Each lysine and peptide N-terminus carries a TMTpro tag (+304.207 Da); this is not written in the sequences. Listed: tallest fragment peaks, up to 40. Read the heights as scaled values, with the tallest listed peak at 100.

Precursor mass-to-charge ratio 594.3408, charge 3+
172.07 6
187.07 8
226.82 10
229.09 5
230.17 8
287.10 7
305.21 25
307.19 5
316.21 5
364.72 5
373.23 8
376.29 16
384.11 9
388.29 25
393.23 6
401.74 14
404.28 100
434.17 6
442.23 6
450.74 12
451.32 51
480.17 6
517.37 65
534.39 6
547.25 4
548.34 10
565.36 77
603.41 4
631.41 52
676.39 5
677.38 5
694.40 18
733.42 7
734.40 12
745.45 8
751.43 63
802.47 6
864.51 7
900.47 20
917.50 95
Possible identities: {"VLNNGDLGENK": "99%"}
Molecular formula: C64[13C]14H131N17[15N]4O25
Theoretical neutral mass: 1779.9976 Da
Precursor error: +1.7 ppm
Explained intensity: 83%
Backbone bonds with an ion: 10 of 10
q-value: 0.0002
Measured neutral mass: 1780.001 Da
Annotated peaks:
172.07 6 int. NG
187.07 8 int. GE
226.82 10 unassigned
229.09 5 int. NN
230.17 8 unassigned
287.10 7 int. NGD
305.21 25 cleaved tag
307.19 5 unassigned
316.21 5 unassigned
364.72 5 unassigned
373.23 8 unassigned
376.29 16 a1
384.11 9 unassigned
388.29 25 unassigned
393.23 6 unassigned
401.74 14 unassigned
404.28 100 b1
434.17 6 unassigned
442.23 6 unassigned
450.74 12 unassigned
451.32 51 y1
480.17 6 unassigned
517.37 65 b2
534.39 6 unassigned
547.25 4 unassigned
548.34 10 y2-17
565.36 77 y2
603.41 4 a3
631.41 52 b3
676.39 5 y3-18
677.38 5 y3-17
694.40 18 y3
733.42 7 y4-18
734.40 12 y4-17
745.45 8 b4
751.43 63 y4
802.47 6 b5
864.51 7 y5
900.47 20 b6-17
917.50 95 b6

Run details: Proteolysis was carried out with trypsin. The spectra were recorded on Orbitrap Fusion Lumos.